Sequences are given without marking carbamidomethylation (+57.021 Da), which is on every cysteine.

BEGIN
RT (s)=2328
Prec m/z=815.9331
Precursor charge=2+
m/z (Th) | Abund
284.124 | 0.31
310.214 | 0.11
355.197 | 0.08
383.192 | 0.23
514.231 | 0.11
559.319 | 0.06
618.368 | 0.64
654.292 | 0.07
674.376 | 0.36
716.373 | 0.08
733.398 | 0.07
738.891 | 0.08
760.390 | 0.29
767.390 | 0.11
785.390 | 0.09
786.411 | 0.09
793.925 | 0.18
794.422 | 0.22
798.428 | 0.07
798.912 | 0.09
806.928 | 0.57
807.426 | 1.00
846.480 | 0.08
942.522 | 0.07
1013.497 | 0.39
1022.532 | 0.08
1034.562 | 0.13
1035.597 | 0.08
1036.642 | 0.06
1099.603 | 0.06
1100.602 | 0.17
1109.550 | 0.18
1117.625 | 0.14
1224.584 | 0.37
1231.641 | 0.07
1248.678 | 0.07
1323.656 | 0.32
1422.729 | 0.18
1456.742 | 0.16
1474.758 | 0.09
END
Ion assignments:
- p-NH3++, 807.426
- y5, 618.368
- p-H2O++, 806.928
- b10, 1013.497
- y12++, 674.376
- b3, 284.124
- b4, 383.192
- y10-NH3, 1100.602
- b14, 1456.742
- y10, 1117.625
- b5, 514.231
- b8, 785.390
- y6-NH3, 716.373
- y13++, 738.891
- a4, 355.197
- y7, 846.480
- y6, 733.398
- y11-NH3, 1231.641
- b7-H2O, 654.292
- y8-NH3, 942.522
- y11, 1248.678
- y10-H2O, 1099.603
- y10++, 559.319
Best match: PGEVMGTLLDVTSRR
How sure: confident, 99%
Mods: none; Calculated mass: 1629.8508 Da; Explained intensity: 65%; Cleavages seen: 8 of 14; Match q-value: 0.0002; Protein: histidine kinase (MXAN_0612, Q1DEP3); Position in protein: 145-159; Measured neutral mass: 1629.852 Da; Cleavage: one end was not made by the enzyme

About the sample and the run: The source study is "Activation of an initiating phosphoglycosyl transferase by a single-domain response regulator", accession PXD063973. Sample organism: Myxococcus xanthus DK 1622. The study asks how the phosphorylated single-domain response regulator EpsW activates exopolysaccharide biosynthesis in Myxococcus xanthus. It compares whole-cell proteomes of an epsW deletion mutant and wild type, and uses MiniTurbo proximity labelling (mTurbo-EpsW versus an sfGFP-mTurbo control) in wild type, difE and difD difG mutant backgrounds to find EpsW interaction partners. Experimental condition: strain: DK1622 background; material: cells. The proteins underwent trypsin digestion. Run on Orbitrap Exploris 480, fragmented with HCD.